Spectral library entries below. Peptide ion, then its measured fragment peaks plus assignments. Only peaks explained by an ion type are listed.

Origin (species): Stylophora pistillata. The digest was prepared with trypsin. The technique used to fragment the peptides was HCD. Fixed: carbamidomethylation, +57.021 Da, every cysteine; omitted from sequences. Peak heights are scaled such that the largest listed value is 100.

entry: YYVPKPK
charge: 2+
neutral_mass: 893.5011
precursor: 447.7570
peak_mz: [136.076,299.139,244.165,469.314,327.133,568.383,226.155,129.102,731.442,325.224,147.113,197.129,372.262,451.304,130.086]
h: [100,97,74,67,49,49,41,26,17,12,9,7,6,2,2]
assignment: ["immonium Y","a2+","y2+","y4+","b2+","y5+","y2-H2O+","y1-H2O+","y6+","internal VPK","y1+","internal VP","y3+","y4-H2O+","y1-NH3+"]
Probability correct: 0.99

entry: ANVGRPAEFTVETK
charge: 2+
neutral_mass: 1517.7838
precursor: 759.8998
peak_mz: [1271.636,248.160,1142.593,129.102,750.893,147.113,1043.525,359.193,1114.595,1372.682,795.410,513.261,377.206,522.268,186.087,1243.646,942.477,230.150,498.277,130.086,1025.507,1021.517,724.387,562.795,577.324,571.796,1344.684,636.320,201.123,667.360]
h: [100,88,43,42,38,34,32,29,29,21,19,19,18,18,18,17,17,17,16,16,16,15,12,9,7,7,7,6,6,6]
assignment: ["b12+","y2+","b11+","y1-H2O+","prec-H2O++","y1+","b10+","y3-H2O+","a11+","b13+","b8+","b10-H2O++","y3+","b10++","b2+","a12+","b9+","y2-H2O+","b5+","y1-NH3+","b10-H2O+","y9+","y6+","b11-H2O++","y5+","b11++","a13+","b12++","internal TV","y12++"]
Probability correct: 0.99

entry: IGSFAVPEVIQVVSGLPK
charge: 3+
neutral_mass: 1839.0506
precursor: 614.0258
peak_mz: [244.165,120.081,600.371,699.438,827.501,227.102,501.303,326.170,575.320,801.415,363.164,567.312,129.102,557.305,810.472,900.474,633.371,405.247,242.149,940.579,147.113,199.107,171.112,882.474,666.380]
h: [100,90,69,59,56,44,43,42,34,33,31,31,29,25,24,20,19,18,18,18,18,10,10,9,9]
assignment: ["y2+","immonium F","y6+","y7+","y8+","internal PE","y5+","internal VPE","b6+","b8+","internal GSFA","internal PEVIQ","y1-H2O+","b6-H2O+","y8-NH3+","b9+","y12++","y8-H2O++","y5-H2O++","y9+","y1+","internal PE-CO","b2+","b9-H2O+","internal PEVIQV"]
Probability correct: 0.99